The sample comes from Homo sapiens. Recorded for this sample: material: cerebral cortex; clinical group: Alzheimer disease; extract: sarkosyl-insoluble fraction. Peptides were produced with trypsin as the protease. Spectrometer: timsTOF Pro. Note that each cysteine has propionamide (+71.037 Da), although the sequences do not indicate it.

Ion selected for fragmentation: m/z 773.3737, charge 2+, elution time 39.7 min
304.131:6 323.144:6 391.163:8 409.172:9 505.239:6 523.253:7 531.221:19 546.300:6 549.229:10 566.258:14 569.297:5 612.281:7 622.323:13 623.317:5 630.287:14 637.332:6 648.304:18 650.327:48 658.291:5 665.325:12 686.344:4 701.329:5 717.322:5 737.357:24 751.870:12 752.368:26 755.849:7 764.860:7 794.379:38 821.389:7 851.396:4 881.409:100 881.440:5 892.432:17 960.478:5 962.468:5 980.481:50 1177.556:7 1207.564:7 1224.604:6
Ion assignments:
650.327: y6
737.357: y7
794.379: y8
881.409: y9
980.481: y10
1224.604: y12
686.344: y13^2+
409.172: b4
566.258: b5
665.325: b6
752.368: b7
962.468: y10-H2O
1207.564: y12-NH3
304.131: b3-H2O
391.163: b4-H2O
549.229: b5-NH3
648.304: b6-NH3
637.332: a6
764.860: parent-NH3^2+
First choice: SSFSR[Deamidated]VSGSPSSGFR (0.90)
Mods: citrullination on R5
Mass error: +7.1 ppm
Intensity explained: 71%
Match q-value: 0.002
From protein: Neurofilament medium polypeptide (NEFM, P07197)
Location: 22-36
Taxon: Homo sapiens
Residues the ladder does not order: P10-R15